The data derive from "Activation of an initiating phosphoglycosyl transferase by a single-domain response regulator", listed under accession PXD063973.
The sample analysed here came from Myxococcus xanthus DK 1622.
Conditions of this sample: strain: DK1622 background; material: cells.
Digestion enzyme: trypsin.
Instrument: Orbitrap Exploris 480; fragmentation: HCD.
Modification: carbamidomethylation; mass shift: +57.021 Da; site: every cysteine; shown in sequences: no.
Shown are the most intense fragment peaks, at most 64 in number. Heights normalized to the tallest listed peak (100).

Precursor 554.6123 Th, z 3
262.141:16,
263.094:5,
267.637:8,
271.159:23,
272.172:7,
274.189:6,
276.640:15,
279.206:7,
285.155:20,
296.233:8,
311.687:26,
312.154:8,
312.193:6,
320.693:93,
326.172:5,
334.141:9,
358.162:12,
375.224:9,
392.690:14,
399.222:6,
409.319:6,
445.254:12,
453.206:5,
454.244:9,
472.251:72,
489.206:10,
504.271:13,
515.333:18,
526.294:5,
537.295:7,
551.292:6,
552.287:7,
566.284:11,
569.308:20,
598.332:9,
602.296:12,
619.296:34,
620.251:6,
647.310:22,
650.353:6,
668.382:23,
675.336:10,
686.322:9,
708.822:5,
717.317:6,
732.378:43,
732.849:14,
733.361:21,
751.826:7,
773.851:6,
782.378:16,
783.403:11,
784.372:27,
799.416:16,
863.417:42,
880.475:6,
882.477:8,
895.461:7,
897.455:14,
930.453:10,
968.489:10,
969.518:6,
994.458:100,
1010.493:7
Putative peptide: AGTKNPVMMLDEIDK
Estimated confidence: very high
Mods: none
Elemental formula: C70H120N18O24S2
Calculated mass: 1660.8164 Da
Precursor mass error: -0.8 ppm
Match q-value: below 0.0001
Measured neutral mass: 1660.815 Da
Order not shown by the fragments: A1-N5, D14-K15
Peak identities: 262.14 y(2), 375.22 y(3), 504.27 y(4), 619.30 y(5), 732.38 y(6), 863.42 y(7), 994.46 y(8), 472.25 b(5), 569.31 b(6), 285.16 b(6)++, 668.38 b(7), 799.42 b(8), 930.45 b(9), 454.24 b(5)-H2O, 551.29 b(6)-H2O, 552.29 b(6)-NH3, 276.64 b(6)-NH3++, 326.17 b(7)-NH3++, 782.38 b(8)-NH3, 358.16 int. LDE, 489.21 int. MLDE